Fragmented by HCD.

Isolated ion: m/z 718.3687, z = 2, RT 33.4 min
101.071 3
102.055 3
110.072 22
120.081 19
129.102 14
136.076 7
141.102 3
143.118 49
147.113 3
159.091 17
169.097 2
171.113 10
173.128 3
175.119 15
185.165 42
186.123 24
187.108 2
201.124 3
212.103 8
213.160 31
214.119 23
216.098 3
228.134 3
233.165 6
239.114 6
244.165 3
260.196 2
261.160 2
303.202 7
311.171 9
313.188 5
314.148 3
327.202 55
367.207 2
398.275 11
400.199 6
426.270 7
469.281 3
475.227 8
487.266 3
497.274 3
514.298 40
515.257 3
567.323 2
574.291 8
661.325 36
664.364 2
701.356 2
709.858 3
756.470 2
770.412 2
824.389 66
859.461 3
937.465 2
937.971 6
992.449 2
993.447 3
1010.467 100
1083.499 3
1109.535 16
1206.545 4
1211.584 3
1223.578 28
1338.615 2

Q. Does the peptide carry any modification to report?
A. No reportable modification.

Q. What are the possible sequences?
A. IVNVWYSVNGER - high, 99%

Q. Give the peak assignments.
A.
ion	m/z
y1	175.119
y4	475.227
y5	574.291
y6	661.325
y7	824.389
y8	1010.467
y9	1109.535
y10	1223.578
b2	213.160
b3	327.202
b4	426.270
y8-H2O	992.449
y8-NH3	993.447
y10-NH3	1206.545
a2	185.165
a4	398.275
p-NH3(2+)	709.858
internal SV-H2O	169.097
internal VN-CO	186.123
internal SV	187.108
internal VN	214.119
internal VNV	313.188
internal NVW	400.199
Imm-E	102.055
Imm-Y	136.076
Imm-W	159.091

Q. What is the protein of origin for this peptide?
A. Eukaryotic translation initiation factor 3 subunit I (EIF3I, Q13347), residues 33 to 44.

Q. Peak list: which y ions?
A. y1, y4, y5, y6, y7, y8, y9 and y10.

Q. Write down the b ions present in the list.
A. b2, b3 and b4.